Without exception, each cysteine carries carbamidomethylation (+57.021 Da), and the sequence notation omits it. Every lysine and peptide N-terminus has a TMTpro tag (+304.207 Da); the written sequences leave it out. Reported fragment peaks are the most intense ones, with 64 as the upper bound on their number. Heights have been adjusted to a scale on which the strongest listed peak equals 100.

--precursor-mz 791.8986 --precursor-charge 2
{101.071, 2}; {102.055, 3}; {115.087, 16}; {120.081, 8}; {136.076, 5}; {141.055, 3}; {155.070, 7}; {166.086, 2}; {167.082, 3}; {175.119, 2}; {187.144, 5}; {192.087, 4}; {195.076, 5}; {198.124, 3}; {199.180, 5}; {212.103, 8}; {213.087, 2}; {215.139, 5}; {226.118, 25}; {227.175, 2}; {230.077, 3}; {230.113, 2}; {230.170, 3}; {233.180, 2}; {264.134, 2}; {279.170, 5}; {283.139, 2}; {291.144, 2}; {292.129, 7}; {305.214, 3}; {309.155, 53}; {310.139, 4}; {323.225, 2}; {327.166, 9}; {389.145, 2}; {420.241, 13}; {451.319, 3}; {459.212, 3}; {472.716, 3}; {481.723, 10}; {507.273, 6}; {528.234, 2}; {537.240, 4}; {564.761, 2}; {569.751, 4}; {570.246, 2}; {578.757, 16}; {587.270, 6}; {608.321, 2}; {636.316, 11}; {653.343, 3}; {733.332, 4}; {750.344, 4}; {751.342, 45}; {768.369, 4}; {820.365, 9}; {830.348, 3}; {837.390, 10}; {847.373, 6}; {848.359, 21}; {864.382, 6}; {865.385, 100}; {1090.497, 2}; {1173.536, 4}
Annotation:
immonium Q	101.071
immonium E	102.055
immonium F	120.081
y1	166.086
int(TL-CO)	187.144
int(PQ-CO)	198.124
int(LL-CO)	199.180
int(NP)	212.103
int(TL)	215.139
int(PQ)	226.118
int(LL)	227.175
int(DN)	230.077
int(QT)	230.113
y2	279.170
tag ion	305.214
int(PQT-H2O)	309.155
int(PQT)	327.166
b1	420.241
b2	507.273
a3	608.321
b3	636.316
b4-H2O	733.332
b4	751.342
a5	837.390
b5-H2O	847.373
b5-NH3	848.359
b5	865.385
b7	1090.497
b8-H2O	1173.536
Possible peptides:
1. DSEDNPQTLLF (0.99)
Mods: only the fixed ones
Explained intensity: 70%
Cleavages seen: 8 of 10
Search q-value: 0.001
Measured neutral mass: 1581.783 Da
Cleavage: one end was not made by the enzyme
Order not fixed by the main ion series: P6-Q7, T8-L9

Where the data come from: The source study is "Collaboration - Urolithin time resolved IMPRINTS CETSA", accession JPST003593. Sample: Homo sapiens. The proteins were cleaved with trypsin. How were the spectra acquired? On Q Exactive, using HCD.